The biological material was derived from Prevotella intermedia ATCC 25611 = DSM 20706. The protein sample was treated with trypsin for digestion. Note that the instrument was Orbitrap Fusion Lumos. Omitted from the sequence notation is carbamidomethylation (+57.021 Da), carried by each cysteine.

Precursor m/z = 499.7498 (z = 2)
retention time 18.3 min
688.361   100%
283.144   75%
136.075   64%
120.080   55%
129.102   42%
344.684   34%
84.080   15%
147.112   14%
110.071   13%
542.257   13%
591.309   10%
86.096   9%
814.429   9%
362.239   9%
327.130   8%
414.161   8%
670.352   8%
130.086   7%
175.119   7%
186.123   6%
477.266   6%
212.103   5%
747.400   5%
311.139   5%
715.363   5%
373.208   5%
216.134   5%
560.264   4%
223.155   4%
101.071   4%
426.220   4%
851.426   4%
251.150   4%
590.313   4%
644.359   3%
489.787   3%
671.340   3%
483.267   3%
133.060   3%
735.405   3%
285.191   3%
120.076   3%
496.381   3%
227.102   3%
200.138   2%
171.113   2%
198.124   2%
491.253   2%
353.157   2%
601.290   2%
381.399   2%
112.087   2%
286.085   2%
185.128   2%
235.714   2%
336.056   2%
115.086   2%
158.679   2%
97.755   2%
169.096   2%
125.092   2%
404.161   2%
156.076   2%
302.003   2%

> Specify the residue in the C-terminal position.
That is lysine (K).

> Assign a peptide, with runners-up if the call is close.
FYPNDSKK, 99%

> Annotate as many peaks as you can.
84.08 -> imm K-17 | 120.08 -> imm F | 129.10 -> y1-18 | 130.09 -> y1-17 | 136.08 -> imm Y | 147.11 -> y1 | 198.12 -> int SK-18 | 212.10 -> int PN | 216.13 -> int SK | 283.14 -> a2 | 311.14 -> b2 | 327.13 -> int PND | 344.68 -> y6^2+ | 362.24 -> y3 | 414.16 -> int PNDS | 426.22 -> y7^2+ | 477.27 -> y4 | 542.26 -> int PNDSK | 591.31 -> y5 | 670.35 -> y6-18 | 671.34 -> y6-17 | 688.36 -> y6 | 851.43 -> y7
Probably mixed in: GKVEVNPEK [z=2] - 186.12 -> b2 | 285.19 -> b3 | 373.21 -> y3 | 715.36 -> y6 | 814.43 -> y7